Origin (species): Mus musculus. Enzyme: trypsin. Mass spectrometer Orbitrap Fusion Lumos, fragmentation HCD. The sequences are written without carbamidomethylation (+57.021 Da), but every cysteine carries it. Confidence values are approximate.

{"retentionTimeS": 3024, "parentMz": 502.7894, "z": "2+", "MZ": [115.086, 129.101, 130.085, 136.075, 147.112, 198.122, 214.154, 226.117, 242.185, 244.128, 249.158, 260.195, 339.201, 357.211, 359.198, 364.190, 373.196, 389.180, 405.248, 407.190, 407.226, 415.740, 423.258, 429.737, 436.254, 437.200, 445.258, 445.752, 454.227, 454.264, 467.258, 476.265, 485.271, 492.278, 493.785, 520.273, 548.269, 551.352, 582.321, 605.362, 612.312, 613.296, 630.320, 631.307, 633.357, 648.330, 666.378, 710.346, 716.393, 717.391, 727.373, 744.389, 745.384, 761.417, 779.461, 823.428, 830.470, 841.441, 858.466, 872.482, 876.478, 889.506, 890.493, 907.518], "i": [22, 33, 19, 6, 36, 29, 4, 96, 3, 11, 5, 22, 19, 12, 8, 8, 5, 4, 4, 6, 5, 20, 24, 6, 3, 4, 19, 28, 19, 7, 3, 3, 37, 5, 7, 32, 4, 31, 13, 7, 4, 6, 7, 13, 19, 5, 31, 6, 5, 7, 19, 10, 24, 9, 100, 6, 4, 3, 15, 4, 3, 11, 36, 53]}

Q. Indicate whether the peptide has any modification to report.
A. No modifications to list.

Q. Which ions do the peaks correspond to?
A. y1 +K 147.112; y2 +L 260.195; y3 +Y 423.258; y4 +K 551.352; y5 +D 666.378; y6 +I 779.461; y7 +Q 907.518; y7++ 454.264; b2 +PQ 226.117; b3 +I 339.201; b4 +D 454.227; b5 +K 582.321; b6 +Y 745.384; b6++ 373.196; b7 +L 858.466; b7++ 429.737; y1-H2O 129.101; y1-NH3 130.085; y2-H2O 242.185; y3-H2O 405.248; y7-H2O 889.506; y7-NH3 890.493; y7-H2O++ 445.258; y7-NH3++ 445.752; b4-NH3 437.200; b6-H2O 727.373; b6-H2O++ 364.190; b7-NH3 841.441; a2 198.122; a6 717.391; a7 830.470; precursor-H2O++ 493.785; internal DK 244.128; internal IDK 357.211; internal DKY 407.190; internal QIDK 485.271; internal IDKY 520.273; imm(Y) 136.075

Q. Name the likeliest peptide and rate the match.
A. PQIDKYLK
ID confidence: confident